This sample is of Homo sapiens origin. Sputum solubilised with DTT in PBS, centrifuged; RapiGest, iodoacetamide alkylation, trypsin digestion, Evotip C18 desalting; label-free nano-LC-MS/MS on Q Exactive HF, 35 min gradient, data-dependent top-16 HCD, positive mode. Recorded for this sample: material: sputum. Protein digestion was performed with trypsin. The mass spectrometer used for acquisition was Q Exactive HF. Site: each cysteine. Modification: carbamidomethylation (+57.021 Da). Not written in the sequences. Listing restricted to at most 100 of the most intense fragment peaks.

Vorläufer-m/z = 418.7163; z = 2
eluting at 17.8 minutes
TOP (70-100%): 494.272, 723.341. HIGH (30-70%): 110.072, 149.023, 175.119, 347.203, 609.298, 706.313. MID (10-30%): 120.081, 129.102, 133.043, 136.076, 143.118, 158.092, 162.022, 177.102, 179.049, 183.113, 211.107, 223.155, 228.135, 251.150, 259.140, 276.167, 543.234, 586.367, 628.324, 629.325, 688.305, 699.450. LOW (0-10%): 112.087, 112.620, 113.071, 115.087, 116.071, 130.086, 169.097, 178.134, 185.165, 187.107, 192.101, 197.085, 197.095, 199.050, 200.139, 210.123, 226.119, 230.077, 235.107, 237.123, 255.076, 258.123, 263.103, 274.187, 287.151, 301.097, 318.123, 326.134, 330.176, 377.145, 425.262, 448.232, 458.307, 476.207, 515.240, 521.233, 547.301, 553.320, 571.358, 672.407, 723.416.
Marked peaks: y1 at 175.12, y2 at 276.17, y3 at 347.20, y4 at 494.27, y5 at 609.30, y6 at 723.34, b2 at 228.14, y1-NH3 at 158.09, y2-NH3 at 259.14, y3-NH3 at 330.18, y6-NH3 at 706.31, b2-H2O at 210.12, b2-NH3 at 211.11, b3-NH3 at 326.13, a2 at 200.14, internal ND at 230.08, internal DF-CO at 235.11, internal DF at 263.10, internal NDF at 377.15, Imm-R-NH3 at 112.09, Imm-F at 120.08
Shortlist:
#1 INDFATR (confident)
Modifications: none | Calculated monoisotopic mass: 835.4188 Da | Precursor error: -0.9 ppm | Bonds covered: 6 of 6 | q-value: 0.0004 | Protein match: Mucin-5B (MUC5B, Q9HC84) | Residues: 1034-1040 | Taxon: Homo sapiens | Observed mass: 835.418 Da | Cleavage: one end was not made by the enzyme